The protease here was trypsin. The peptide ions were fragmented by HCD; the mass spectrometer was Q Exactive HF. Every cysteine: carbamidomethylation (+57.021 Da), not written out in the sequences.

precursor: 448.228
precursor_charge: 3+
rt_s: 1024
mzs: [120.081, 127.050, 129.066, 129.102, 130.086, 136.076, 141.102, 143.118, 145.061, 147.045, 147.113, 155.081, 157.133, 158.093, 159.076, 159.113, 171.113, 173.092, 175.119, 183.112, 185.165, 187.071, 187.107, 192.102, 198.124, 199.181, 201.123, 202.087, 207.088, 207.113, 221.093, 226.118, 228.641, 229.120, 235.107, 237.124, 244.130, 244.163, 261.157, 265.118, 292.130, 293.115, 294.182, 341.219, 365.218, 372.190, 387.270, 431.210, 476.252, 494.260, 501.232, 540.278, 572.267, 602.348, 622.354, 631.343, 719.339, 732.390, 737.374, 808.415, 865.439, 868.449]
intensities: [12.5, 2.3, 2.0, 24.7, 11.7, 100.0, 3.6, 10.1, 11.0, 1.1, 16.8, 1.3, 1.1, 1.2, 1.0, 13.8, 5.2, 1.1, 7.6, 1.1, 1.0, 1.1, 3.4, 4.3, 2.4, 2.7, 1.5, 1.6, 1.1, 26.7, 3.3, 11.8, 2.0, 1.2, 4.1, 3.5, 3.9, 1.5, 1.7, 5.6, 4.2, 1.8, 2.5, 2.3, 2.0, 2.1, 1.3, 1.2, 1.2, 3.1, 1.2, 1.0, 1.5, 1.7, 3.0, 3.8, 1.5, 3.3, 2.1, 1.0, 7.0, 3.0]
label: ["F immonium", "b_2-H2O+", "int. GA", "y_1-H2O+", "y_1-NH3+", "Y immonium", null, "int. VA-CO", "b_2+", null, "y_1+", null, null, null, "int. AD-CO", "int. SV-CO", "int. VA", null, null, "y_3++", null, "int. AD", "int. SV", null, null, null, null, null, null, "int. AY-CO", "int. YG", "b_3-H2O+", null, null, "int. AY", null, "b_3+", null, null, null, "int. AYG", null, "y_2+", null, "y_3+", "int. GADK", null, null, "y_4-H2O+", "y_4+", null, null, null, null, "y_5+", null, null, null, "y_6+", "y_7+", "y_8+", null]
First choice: GSVAYGADKEAFK 99%
Share of listed intensity explained: 81% | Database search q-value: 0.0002